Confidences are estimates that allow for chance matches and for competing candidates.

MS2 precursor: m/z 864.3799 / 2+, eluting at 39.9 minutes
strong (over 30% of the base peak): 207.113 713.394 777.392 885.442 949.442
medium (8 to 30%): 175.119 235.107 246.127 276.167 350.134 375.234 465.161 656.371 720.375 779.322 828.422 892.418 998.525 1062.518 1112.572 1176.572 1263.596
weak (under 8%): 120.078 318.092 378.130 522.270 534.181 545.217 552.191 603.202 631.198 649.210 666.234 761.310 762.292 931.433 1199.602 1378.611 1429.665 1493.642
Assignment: SFDDSNLGDGPTM[+15.9949]VTR (confidence 99%)
PTMs: oxidation on M13 | Elemental formula: C70H110N20O29S | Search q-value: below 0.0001 | Taxon: Sordaria macrospora | Stretches of unproven order: S1-F2, P11-T12
Fragment annotation: imm. F (120.078); y1 (175.119); a2 (207.113); b2 (235.107); y2 (276.167); int(DDS) (318.092); b3 (350.134); y3 (375.234); int(FDD) (378.130); b4 (465.161); y4 (522.270); b5-H2O (534.181); b5 (552.191); b6-NH3 (649.210); y6-CH4SO (656.371); b6 (666.234); y7-CH4SO (713.394); y6 (720.375); b7-H2O (761.310); b7-NH3 (762.292); y7 (777.392); b7 (779.322); y8-CH4SO (828.422); y9-CH4SO (885.442); y8 (892.418); y9-H2O (931.433); y9 (949.442); y10-CH4SO (998.525); y10 (1062.518); y11-CH4SO (1112.572); y11 (1176.572); y12-CH4SO (1199.602); y12 (1263.596); y13 (1378.611); y14 (1493.642)

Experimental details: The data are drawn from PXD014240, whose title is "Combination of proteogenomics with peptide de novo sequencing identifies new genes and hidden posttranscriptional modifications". Taxonomy: Sordaria macrospora. Cleavage enzyme: trypsin.